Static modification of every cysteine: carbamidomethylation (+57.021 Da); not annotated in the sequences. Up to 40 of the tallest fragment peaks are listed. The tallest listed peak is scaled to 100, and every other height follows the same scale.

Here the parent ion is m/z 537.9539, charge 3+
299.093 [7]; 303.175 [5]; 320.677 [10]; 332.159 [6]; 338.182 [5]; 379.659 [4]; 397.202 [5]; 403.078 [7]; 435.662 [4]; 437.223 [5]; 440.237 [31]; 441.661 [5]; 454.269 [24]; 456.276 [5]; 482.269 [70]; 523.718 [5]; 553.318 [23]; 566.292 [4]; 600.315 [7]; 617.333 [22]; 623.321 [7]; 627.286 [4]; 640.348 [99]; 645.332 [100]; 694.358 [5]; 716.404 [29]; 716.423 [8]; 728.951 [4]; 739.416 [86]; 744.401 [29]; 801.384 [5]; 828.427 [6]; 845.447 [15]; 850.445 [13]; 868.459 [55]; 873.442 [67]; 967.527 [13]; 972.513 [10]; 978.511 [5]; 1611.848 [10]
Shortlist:
1) RDPIYVEVSIHQR [0.99]
Modified residues: none
Molecular formula: C71H114N22O21
Theoretical neutral mass: 1610.8529 Da
Error: -8.1 ppm
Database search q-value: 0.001
Protein: Zona pellucida sperm-binding protein 4 (ZP4, Q9BH11)
Protein positions: 343-355
Taxon: Bos taurus
Order taken from the database: R1-I4, Q12-R13
Peak identities:
y2+: 303.18
y5++: 320.68
SIH internal: 338.18
b7++: 437.22
y3+: 440.24
b4+: 482.27
y4+: 553.32
a5+: 617.33
y5-NH3+: 623.32
y5+: 640.35
b5+: 645.33
a6+: 716.40
y6+: 739.42
b6+: 744.40
a7+: 845.45
y7-H2O+: 850.45
y7+: 868.46
b7+: 873.44
y8+: 967.53
b8+: 972.51
precursor+: 1611.85

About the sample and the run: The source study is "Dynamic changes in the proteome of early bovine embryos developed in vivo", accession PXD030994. Organism: Bos taurus. Embryo pools lysed, reduced, alkylated and Trypsin/LysC digested with PreOmics iST kit; one embryo-equivalent (~300 ng) on Aurora C18 nanoLC column, 120 min gradient, timsTOF Pro DDA-PASEF; spectral counting quantification. Conditions of this sample: strain: Holstein (donor dams); material: pooled embryos; setting: developed in vivo; time: 8-12 cell stage. Digestion: trypsin. For these measurements the instrument was timsTOF Pro.